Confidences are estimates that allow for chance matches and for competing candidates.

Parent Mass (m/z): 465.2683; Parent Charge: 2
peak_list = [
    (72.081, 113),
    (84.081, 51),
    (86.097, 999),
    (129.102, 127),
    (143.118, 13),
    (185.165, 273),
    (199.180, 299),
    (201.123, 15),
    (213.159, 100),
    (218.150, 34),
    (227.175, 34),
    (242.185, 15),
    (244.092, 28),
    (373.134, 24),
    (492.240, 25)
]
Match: LLNEELKA (strong)
Modified residues: none | Molecular formula: C41H72N10O14 | Monoisotopic mass: 928.5229 Da | Precursor mass error: -1.0 ppm | Intensity explained: 70% | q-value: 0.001 | Protein: 3-dehydroquinate synthase (aroB, A0A0B6AKB6) | Residues: 353-360 | Order taken from the database: N3-L6, K7-A8
Assigned peaks:
- 84.081: immonium K-NH3
- 86.097: immonium L/I
- 199.180: a2
- 201.123: y2-NH3
- 218.150: y2
- 227.175: b2
- 242.185: internal LK
- 244.092: internal NE
- 373.134: internal NEE

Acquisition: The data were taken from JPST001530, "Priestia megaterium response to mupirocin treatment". Organism(s): Priestia megaterium NBRC 15308 = ATCC 14581. Recorded for this sample: strain: NBRC 15308 (ATCC 14581). Peptides were generated by digestion with trypsin. MS/MS acquired on Q Exactive.